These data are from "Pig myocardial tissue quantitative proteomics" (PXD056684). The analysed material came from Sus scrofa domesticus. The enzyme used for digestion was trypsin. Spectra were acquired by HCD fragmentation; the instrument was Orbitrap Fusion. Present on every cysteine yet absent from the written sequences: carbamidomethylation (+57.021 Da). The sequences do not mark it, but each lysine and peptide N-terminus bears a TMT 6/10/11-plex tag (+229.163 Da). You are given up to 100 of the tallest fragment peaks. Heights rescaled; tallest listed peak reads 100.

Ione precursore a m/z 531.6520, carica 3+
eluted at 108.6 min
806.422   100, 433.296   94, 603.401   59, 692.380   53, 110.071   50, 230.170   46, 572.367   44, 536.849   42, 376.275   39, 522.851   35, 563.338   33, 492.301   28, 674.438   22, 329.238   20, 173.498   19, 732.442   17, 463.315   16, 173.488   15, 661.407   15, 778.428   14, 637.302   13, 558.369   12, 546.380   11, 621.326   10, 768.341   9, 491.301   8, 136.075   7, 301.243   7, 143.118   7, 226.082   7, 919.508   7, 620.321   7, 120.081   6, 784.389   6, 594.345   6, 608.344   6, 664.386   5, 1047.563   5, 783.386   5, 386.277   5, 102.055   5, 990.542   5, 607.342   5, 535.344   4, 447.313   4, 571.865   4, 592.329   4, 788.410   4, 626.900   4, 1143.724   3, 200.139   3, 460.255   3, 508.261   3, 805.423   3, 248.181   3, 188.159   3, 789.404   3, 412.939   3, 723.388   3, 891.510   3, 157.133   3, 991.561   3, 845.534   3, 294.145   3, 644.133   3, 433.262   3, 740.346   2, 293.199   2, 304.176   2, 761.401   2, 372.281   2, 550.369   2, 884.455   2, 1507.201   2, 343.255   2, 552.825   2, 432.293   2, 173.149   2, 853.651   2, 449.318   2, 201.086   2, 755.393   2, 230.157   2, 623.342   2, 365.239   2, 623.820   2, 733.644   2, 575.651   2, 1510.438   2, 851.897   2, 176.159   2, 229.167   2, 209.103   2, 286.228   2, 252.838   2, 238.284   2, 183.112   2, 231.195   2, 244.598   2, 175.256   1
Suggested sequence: VYAENIAGIGK
Certainty: secure
Formula: C67[13C]8H123N15[15N]2O20 | Precursor mass error: +0.1 ppm | Matched intensity: 54% | Bond coverage: 10 of 10 | Precursor neutral mass: 1591.934 Da | Residues whose order the peaks leave open: none
Fragment annotation:
mz,ion
806.422,b5
433.296,y2
603.401,y4
692.380,b4
230.170,cleaved tag
376.275,y1
563.338,b3
492.301,b2
674.438,y5
329.238,b1
778.428,a5
546.380,y3
136.075,imm(Y)
301.243,a1
919.508,b6
664.386,a4
1047.563,b8
102.055,imm(E)
990.542,b7
535.344,a3
788.410,b5-H2O
789.404,b5-NH3
891.510,a6
201.086,AE internal